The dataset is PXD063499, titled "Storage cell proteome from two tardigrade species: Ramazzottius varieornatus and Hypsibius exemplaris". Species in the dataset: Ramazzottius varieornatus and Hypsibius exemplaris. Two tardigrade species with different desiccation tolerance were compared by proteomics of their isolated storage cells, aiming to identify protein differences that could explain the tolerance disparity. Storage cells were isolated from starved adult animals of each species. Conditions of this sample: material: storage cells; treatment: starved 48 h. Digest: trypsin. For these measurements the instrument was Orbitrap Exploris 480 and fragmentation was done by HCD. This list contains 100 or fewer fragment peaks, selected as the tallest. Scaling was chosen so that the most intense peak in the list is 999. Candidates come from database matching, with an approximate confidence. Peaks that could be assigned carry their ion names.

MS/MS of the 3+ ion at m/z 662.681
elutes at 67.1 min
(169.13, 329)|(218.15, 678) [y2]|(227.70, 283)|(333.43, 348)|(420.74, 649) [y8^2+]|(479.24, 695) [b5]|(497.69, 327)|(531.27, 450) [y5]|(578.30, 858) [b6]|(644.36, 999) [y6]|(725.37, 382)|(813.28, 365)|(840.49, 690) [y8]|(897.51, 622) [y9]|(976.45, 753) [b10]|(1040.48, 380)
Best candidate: VNAGHVPDADLGPVISPEAK
Probability correct: 90%
Monoisotopic mass: 1985.0218 Da
Intensity explained: 73%
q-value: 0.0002
Species: Ramazzottius varieornatus